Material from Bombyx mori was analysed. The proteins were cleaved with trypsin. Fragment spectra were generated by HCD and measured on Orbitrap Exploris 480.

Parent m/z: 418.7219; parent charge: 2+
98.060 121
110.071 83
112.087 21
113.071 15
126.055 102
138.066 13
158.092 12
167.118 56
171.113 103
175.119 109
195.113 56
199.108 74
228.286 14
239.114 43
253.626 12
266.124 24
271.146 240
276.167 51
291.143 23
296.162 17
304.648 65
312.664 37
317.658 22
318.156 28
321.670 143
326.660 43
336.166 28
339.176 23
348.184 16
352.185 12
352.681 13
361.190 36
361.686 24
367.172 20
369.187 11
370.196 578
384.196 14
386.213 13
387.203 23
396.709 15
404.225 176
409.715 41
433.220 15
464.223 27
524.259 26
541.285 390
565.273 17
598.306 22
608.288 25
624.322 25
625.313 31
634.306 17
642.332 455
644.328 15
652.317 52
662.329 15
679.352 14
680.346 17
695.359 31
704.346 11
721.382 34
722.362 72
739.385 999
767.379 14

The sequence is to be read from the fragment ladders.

The 2+ precursor at m/z 418.7219 corresponds to a neutral mass of 835.429 Da.

Reading the y ions from the C-terminus, with water plus a proton (19.018) as the start:
y1 175.119: +156.101 = R
y2 276.167: +101.048 = T
y3 404.225: +128.058 = Q
y4 541.285: +137.060 = H
y5 642.332: +101.047 = T
y6 739.385: +97.053 = P
Gap between the last y ion and the whole peptide (MH+): 97.05 = P

With a proton (1.007) as the starting point, the b ladder from the N-terminus reads:
b2 195.113: +194.106 = perhaps P + P
b3 296.162: +101.049 = T
b4 433.220: +137.058 = H
b6 662.329: +229.109 = a gap that may be Q + T (this step gives no order)
Gap from the last b ion to MH+ - H2O: 156.10 = R

For the matched peptide, PPTHQTR, the calculated mass is 835.430 Da.

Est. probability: 99%
Fragment assignments: 110.07 = imm(H) | 112.09 = imm(R-NH3) | 158.09 = y1-NH3 | 167.12 = a2 | 171.11 = internal PT-CO | 175.12 = y1 | 195.11 = b2 | 199.11 = internal PT | 239.11 = internal TH | 266.12 = internal HQ | 271.15 = y4++ | 276.17 = y2 | 296.16 = b3 | 312.66 = y5-H2O++ | 318.16 = internal PTH-H2O | 321.67 = y5++ | 336.17 = internal PTH | 361.19 = y6-H2O++ | 361.69 = y6-NH3++ | 367.17 = internal THQ | 370.20 = y6++ | 386.21 = y3-H2O | 387.20 = y3-NH3 | 404.23 = y3 | 409.72 = precursor-H2O++ | 433.22 = b4 | 464.22 = internal PTHQ | 524.26 = y4-NH3 | 541.29 = y4 | 565.27 = internal PTHQT | 624.32 = y5-H2O | 642.33 = y5 | 662.33 = b6 | 722.36 = y6-NH3 | 739.39 = y6